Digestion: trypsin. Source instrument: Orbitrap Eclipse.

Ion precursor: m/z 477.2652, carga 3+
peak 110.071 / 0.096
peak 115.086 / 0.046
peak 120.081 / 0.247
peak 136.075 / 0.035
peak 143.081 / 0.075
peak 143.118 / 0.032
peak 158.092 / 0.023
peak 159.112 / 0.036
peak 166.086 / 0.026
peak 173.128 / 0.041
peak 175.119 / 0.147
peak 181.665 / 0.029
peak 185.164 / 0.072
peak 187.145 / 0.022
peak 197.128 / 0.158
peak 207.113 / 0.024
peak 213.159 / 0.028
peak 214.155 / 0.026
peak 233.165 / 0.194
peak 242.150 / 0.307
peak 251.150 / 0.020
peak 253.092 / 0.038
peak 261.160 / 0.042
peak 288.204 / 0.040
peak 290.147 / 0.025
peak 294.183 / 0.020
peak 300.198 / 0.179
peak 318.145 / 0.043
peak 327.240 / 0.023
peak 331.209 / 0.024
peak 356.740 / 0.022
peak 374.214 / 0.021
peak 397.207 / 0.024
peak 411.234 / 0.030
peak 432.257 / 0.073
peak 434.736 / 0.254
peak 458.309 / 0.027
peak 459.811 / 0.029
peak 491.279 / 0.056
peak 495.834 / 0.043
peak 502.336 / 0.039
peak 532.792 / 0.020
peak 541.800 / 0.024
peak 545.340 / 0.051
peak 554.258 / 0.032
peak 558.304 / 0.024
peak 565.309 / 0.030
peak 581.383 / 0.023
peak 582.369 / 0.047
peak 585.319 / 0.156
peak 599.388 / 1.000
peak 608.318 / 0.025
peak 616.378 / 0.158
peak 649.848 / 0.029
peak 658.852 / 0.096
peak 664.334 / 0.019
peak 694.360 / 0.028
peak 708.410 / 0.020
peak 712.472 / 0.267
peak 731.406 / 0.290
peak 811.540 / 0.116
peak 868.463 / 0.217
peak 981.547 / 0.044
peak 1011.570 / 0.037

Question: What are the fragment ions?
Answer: 175.12 y1+ +R, 331.21 y3+ +GV, 432.26 y4+ +T, 545.34 y5+ +L, 616.38 y6+ +A, 731.41 y7+ +D, 868.46 y8+ +H, 434.74 y8++, 981.55 y9+ +L, 491.28 y9++, 541.80 y10++ +T, 585.32 y11++ +S, 658.85 y12++ +F, 261.16 b2+ +LF, 158.09 y1-NH3+, 532.79 y10-H2O++, 649.85 y12-H2O++, 233.17 a2+, 251.15 internal LH, 253.09 internal HD, 110.07 Imm-H, 120.08 Imm-F

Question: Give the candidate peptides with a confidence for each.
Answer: LFSTLHDALTGVR
Confidence in the match: 0.99
Looks chimeric with: AAVLPTLIR (2+, m/z 477.31): 143.08 b2+, 242.15 b3+, 288.20 y2+, 502.34 y4+, 599.39 y5+, 712.47 y6+, 811.54 y7+